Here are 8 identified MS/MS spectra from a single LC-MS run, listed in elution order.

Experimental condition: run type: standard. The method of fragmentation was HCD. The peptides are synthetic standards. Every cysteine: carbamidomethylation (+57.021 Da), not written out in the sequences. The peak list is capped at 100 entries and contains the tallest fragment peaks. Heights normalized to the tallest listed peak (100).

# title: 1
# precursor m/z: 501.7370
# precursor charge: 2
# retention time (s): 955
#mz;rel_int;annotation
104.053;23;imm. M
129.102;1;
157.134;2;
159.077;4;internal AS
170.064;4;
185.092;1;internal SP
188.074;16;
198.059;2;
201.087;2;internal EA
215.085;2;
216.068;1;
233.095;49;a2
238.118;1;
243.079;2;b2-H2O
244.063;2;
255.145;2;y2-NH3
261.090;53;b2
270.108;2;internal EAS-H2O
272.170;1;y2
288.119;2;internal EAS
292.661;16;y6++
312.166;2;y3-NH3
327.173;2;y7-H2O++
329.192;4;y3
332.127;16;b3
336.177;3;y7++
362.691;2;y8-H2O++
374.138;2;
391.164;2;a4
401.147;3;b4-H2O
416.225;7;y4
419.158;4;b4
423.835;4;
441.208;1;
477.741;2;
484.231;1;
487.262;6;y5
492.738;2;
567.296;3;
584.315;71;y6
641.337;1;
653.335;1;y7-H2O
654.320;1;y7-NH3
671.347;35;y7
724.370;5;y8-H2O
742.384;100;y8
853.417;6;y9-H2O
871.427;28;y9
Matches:
#1 MEASPASGPR: 99%

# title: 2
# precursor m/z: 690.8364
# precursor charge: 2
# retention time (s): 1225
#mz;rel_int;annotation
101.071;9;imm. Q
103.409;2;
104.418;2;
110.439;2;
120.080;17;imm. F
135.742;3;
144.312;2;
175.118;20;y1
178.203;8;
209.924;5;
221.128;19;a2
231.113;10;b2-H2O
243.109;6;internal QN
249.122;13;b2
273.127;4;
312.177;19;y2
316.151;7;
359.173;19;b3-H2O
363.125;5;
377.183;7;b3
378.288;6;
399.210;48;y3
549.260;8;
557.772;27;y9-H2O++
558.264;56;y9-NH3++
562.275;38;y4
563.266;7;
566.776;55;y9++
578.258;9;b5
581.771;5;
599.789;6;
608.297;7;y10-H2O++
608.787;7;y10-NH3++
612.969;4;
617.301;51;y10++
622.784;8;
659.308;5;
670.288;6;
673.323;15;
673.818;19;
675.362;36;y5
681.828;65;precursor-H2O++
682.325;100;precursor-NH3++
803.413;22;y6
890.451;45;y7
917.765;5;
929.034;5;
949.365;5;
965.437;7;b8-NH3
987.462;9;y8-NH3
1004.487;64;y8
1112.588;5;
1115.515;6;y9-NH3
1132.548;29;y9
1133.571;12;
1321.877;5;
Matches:
#1 FTQNSQLYSHR: 99%

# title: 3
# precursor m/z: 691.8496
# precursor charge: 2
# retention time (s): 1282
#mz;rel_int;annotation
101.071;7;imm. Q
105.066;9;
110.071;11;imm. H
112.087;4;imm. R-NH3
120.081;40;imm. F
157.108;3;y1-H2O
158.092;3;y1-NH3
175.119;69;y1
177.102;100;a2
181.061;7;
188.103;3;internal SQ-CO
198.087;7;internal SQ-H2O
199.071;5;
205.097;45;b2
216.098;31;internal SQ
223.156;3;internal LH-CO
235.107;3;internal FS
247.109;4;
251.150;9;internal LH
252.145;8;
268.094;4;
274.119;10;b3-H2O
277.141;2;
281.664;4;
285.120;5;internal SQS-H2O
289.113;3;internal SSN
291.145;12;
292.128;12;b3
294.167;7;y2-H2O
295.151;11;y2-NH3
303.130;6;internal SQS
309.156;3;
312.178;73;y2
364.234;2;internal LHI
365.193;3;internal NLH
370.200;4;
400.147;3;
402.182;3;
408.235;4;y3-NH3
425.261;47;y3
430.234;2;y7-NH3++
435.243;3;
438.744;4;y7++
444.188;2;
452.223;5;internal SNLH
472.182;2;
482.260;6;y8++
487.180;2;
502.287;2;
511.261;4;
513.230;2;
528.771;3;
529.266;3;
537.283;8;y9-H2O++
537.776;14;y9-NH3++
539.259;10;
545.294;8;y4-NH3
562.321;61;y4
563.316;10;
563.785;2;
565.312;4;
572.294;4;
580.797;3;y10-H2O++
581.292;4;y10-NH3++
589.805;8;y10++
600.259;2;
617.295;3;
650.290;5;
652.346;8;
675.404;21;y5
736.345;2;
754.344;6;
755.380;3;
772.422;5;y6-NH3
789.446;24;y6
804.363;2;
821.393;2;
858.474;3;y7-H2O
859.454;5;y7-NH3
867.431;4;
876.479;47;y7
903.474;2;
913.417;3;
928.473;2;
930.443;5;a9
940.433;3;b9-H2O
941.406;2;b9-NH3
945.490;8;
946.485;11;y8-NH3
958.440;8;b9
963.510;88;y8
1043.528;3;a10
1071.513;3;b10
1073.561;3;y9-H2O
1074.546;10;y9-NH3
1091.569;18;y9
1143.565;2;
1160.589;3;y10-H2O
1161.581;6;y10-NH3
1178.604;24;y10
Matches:
#1 GFSQSSNLHIHR: 99%

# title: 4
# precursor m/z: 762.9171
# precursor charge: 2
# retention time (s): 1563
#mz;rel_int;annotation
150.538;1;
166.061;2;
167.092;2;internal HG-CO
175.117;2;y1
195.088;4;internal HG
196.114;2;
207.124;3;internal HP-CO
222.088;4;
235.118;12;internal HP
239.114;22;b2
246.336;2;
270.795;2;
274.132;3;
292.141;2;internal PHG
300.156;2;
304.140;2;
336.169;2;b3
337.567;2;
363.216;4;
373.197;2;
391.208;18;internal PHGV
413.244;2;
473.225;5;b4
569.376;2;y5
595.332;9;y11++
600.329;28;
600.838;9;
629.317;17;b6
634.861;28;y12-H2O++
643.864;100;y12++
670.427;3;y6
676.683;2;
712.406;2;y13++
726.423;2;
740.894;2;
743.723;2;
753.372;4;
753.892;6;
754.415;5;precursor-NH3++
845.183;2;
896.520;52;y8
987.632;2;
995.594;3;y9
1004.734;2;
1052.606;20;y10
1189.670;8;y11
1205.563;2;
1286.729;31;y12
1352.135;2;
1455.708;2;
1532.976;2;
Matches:
#1 THPHGVPETAPLIR: 99%

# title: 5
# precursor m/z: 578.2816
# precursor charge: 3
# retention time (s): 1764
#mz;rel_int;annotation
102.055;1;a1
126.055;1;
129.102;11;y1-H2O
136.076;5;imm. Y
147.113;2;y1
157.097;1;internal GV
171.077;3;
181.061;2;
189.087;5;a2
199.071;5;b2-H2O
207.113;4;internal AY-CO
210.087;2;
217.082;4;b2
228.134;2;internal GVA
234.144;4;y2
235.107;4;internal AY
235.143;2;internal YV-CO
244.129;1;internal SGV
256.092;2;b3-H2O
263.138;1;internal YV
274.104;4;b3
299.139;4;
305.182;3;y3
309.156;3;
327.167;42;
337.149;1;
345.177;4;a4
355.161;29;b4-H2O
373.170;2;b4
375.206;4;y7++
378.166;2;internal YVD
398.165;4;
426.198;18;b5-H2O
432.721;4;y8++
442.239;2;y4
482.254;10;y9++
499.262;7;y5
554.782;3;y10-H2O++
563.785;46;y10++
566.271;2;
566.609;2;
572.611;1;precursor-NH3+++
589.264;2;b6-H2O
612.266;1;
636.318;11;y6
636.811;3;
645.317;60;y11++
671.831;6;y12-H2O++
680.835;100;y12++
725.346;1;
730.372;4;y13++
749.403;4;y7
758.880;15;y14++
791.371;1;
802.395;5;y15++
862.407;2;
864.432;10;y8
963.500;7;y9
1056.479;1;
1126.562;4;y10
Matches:
#1 ESGVAYYVDLHGHASK: 99%

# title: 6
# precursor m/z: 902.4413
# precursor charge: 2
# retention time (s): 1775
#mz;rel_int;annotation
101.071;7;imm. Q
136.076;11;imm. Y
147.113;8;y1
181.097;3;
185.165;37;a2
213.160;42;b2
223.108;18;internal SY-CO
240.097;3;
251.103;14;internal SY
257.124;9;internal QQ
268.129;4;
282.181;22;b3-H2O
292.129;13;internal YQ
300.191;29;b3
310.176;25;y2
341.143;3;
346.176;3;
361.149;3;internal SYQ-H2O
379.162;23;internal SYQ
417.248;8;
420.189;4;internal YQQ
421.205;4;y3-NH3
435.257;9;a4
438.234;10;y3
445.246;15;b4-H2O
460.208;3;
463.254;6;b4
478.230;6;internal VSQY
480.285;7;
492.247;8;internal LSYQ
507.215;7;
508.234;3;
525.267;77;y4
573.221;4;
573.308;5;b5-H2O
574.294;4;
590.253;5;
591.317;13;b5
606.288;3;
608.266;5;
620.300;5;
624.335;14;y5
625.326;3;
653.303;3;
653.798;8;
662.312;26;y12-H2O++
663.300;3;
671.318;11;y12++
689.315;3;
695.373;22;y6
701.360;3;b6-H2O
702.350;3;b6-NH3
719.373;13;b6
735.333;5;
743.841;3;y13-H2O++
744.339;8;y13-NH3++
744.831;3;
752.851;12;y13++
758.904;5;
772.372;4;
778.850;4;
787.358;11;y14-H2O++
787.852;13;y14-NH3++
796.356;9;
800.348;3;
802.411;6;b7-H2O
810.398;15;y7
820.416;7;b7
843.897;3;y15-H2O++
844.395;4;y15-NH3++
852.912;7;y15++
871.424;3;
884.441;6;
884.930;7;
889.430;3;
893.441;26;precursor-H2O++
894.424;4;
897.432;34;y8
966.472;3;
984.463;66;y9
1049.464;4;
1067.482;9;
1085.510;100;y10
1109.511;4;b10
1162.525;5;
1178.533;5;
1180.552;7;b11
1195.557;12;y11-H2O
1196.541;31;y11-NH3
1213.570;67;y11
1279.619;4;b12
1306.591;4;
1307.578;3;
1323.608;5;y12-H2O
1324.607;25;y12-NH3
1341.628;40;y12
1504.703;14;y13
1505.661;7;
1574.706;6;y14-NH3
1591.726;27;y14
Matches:
#1 VLSYQQTSSDAVSQYK: 99%

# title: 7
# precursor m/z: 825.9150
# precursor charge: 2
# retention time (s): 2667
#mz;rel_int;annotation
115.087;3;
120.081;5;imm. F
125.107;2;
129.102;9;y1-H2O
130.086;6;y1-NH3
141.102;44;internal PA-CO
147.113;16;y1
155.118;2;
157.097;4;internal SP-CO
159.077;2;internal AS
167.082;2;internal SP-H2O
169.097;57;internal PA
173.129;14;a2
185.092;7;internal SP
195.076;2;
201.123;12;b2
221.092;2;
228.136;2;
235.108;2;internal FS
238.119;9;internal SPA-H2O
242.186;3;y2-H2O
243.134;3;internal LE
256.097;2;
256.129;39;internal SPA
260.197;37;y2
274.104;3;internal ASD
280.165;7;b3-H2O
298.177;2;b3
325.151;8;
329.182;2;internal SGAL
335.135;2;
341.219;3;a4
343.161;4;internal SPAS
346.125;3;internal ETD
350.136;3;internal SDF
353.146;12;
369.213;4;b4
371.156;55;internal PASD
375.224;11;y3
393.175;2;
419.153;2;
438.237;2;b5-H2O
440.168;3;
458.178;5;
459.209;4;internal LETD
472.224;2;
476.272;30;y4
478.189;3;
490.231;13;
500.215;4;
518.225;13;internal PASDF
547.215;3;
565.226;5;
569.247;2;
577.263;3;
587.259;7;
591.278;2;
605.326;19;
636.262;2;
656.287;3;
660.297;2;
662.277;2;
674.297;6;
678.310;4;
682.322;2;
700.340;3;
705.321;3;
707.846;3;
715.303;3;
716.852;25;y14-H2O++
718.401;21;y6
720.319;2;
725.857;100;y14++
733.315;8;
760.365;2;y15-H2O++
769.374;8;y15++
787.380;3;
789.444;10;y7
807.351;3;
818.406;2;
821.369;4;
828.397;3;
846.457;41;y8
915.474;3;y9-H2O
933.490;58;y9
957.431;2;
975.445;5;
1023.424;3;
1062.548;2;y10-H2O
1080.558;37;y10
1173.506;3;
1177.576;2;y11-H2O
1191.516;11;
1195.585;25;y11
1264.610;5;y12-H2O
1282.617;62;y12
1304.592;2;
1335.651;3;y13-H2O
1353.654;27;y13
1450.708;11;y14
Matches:
#1 LSPASDFSGALETDLK: 99%

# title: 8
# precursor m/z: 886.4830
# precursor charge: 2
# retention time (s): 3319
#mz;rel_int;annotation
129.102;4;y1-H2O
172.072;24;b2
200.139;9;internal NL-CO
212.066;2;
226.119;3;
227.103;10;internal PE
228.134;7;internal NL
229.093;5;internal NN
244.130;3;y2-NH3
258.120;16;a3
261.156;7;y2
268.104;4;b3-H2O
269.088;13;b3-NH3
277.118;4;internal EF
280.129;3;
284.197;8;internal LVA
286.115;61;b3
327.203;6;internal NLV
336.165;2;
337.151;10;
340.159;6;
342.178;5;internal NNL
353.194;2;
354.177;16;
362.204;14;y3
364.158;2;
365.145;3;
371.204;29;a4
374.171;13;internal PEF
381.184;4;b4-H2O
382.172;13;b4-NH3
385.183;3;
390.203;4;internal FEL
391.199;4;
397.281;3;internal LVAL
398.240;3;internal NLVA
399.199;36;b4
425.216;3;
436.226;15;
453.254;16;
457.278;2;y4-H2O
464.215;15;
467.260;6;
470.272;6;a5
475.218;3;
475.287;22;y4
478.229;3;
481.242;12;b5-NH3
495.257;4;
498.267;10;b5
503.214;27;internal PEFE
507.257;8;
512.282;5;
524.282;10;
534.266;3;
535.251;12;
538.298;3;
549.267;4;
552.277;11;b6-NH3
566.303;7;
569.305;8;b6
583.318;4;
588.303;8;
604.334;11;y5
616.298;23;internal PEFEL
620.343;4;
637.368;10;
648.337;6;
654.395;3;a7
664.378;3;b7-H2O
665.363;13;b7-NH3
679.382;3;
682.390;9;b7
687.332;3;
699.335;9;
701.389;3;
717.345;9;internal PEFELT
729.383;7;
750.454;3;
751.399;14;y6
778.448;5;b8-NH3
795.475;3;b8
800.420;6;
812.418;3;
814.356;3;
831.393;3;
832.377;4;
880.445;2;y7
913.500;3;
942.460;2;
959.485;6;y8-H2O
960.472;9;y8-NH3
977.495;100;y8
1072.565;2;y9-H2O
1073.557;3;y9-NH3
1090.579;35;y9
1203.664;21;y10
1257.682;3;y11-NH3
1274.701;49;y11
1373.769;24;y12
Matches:
#1 GNNLVALLPEFELTNK: 98%